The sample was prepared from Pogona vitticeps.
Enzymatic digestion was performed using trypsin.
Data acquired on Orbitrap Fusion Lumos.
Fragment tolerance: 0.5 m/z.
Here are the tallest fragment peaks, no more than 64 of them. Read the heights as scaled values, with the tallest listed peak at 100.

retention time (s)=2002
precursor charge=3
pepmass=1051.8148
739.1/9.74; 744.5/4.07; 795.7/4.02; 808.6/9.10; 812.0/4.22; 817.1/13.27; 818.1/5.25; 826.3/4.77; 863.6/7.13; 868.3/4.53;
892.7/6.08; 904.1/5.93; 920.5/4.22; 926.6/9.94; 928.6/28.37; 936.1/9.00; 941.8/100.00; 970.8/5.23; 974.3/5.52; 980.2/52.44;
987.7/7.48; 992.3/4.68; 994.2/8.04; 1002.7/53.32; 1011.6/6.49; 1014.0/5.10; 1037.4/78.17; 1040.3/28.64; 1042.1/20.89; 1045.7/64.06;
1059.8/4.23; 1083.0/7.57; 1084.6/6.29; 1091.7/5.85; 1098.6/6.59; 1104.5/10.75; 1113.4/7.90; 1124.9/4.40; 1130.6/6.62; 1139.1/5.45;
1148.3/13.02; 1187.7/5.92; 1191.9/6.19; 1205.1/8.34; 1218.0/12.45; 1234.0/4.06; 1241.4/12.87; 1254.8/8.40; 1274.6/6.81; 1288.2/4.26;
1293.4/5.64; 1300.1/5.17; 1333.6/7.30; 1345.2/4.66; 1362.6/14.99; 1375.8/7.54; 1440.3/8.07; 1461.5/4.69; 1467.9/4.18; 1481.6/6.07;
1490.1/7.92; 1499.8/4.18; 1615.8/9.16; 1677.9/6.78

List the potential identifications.
SEDNQERSRTGSESSQTGSTTPSVGTGPTGR
Assignment confidence: 99%

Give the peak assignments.
b13^2 = 739.1, y8 = 744.5, b15-H2O^2 = 817.1, y19^2 = 904.1, y10 = 928.6, y28^3 = 941.8, y29^3 = 980.2, b30^3 = 994.2, parent-H2O^3 = 1045.7, b9-H2O = 1084.6, y23^2 or b21-H2O^2 = 1104.5, y12 = 1130.6, y24^2 = 1148.3, b24^2 = 1254.8, y14 = 1274.6, b27^2 = 1362.6, y15 = 1375.8, y18 = 1677.9